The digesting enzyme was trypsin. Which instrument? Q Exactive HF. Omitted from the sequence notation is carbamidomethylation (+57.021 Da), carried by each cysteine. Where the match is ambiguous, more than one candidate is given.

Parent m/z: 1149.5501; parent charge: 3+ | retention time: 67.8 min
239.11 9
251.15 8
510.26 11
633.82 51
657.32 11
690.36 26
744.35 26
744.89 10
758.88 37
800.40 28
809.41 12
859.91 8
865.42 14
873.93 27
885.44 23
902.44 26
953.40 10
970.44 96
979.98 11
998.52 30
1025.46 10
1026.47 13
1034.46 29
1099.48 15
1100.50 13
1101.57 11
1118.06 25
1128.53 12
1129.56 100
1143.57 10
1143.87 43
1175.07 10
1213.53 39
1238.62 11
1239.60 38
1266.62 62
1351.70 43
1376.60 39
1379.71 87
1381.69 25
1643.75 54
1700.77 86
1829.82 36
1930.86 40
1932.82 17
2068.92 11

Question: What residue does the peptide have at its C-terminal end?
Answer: R (arginine).

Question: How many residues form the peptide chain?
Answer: The peptide has 30 residues.

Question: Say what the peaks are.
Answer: 510.26 y4; 744.35 y6; 970.44 y8; 1099.48 y9; 1213.53 y10; 1376.60 y11; 1643.75 y14; 1700.77 y15; 1829.82 y16; 1930.86 y17; 1034.46 y18++; 657.32 b6; 885.44 b8; 998.52 b9; 1129.56 b10; 1266.62 b11; 633.82 b11++; 1379.71 b12; 690.36 b12++; 758.88 b13++; 809.41 b14++; 873.93 b15++; 902.44 b16++; 1025.46 y18-H2O++; 800.40 b14-H2O++; 865.42 b15-NH3++; 1101.57 a10; 1238.62 a11; 1143.87 p-NH3+++; 239.11 HT internal; 251.15 HI internal

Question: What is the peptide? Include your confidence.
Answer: SANIRDVELMHIHTEGPGLYNEPEYAGMFR
Confidence: confident, 99%
Lower-ranked matches: none close

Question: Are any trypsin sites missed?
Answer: Cleavage did not occur after R5; the total is 1.

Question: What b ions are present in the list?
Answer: b6, b8, b9, b10, b11, b12, b13, b14, b15 and b16.